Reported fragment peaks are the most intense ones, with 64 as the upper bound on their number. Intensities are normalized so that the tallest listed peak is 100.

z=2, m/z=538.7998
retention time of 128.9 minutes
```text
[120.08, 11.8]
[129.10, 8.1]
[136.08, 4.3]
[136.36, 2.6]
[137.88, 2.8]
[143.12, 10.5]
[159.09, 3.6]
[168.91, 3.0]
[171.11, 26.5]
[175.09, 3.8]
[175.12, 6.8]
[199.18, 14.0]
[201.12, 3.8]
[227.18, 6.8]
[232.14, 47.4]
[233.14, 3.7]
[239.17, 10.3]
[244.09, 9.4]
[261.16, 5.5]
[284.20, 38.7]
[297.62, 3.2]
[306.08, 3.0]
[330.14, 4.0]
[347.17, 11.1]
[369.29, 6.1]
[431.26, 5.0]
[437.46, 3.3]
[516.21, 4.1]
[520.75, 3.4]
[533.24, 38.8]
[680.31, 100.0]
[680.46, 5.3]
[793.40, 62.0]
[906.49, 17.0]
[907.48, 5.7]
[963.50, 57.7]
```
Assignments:
* 175.12 = y1 +R
* 232.14 = y2 +G
* 347.17 = y3 +D
* 533.24 = y4 +W
* 680.31 = y5 +F
* 793.40 = y6 +L
* 906.49 = y7 +L
* 963.50 = y8 +G
* 171.11 = b2 +IG
* 284.20 = b3 +L
* 330.14 = y3-NH3
* 516.21 = y4-NH3
* 143.12 = a2
* 199.18 = int. LL-CO
* 227.18 = int. LL
* 261.16 = int. LF
* 431.26 = int. GLLF
* 120.08 = Imm-F
* 159.09 = Imm-W
First choice: IGLLFWDGR
Certainty: confident, 99%
Modified residues: none; Elemental formula: C52H77N13O12; Precursor error: +3.3 ppm; Source protein: Inter-alpha-trypsin inhibitor heavy chain H4 (ITIH4, Q14624); Species: Homo sapiens; Peptide ends: one end was not made by the enzyme

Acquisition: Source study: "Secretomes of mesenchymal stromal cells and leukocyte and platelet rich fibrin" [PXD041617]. Sample species: Homo sapiens. Recorded for this sample: material: L-PRF conditioned medium; extract: conditioned medium, 3 kDa ultrafiltration. Enzymatic digestion was performed using trypsin. Fragmentation by HCD; spectra measured on LTQ Orbitrap Elite.